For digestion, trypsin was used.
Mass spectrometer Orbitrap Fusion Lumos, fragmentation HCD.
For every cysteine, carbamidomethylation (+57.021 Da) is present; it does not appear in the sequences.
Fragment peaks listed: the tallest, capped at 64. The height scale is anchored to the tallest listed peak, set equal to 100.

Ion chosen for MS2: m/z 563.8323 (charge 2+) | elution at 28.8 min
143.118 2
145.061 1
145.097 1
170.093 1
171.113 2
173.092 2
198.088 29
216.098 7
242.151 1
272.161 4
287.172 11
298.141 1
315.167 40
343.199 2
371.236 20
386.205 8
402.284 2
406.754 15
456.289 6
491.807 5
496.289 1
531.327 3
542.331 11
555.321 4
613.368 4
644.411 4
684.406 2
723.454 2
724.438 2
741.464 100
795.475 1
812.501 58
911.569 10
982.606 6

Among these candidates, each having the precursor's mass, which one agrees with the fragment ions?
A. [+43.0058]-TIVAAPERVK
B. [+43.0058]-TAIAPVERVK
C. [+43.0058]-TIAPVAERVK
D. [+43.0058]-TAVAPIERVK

[+43.0058]-TAVAPIERVK, listed as D. Counting the matched b and y ions gives 5 for A, 8 for B, 5 for C and 15 for D.

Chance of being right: 0.90
Peak annotations: 741.46 y6 | 812.50 y7 | 315.17 b3 | 198.09 b2-H2O | 371.24 y6^2+ | 406.75 y7^2+ | 287.17 a3 | 911.57 y8 | 386.21 b4 | 216.10 b2 | 456.29 y8^2+ | 982.61 y9 | 491.81 y9^2+ | 555.32 parent-NH3^2+ | 644.41 y5 | 531.33 y4 | 402.28 y3 | 724.44 y6-NH3 | 723.45 y6-H2O | 143.12 AV-CO internal | 171.11 AV internal | 795.48 y7-NH3 | 145.06 b1 | 242.15 AVA internal | 496.29 PIER internal